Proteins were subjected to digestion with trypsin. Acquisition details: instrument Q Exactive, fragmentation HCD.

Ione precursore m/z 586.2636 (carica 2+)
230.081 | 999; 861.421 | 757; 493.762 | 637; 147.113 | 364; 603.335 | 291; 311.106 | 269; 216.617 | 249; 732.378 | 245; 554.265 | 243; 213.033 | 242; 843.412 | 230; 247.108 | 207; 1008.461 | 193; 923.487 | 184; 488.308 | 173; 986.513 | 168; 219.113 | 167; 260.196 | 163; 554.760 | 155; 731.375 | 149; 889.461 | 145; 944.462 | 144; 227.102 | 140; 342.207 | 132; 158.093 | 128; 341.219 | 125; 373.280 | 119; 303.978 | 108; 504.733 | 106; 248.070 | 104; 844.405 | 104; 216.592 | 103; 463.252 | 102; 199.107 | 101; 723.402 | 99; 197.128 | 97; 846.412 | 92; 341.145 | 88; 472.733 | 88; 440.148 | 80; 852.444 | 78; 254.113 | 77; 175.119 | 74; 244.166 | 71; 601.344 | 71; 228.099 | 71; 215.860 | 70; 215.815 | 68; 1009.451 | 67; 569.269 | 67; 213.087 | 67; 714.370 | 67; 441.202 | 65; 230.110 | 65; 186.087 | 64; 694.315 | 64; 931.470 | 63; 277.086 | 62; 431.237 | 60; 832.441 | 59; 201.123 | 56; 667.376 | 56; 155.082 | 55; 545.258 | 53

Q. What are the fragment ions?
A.
861.421  y7
147.113  y1
603.335  y5
311.106  b2
732.378  y6
554.265  parent-CH4SO++
843.412  y7-H2O
247.108  b2-CH4SO
1008.461  y8
488.308  y4
260.196  y2
944.462  y8-CH4SO
373.280  y3
504.733  y8++
472.733  y8-CH4SO++
440.148  b3
714.370  y6-H2O

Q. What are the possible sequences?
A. YM(+15.99)EEN(+0.98)DLLK
Confidence: 99%
Close rivals: none

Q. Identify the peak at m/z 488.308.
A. The identity of the m/z 488.308 peak is y4: the last 4 residues (DLLK), charge 1+.

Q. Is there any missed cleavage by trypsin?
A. Zero.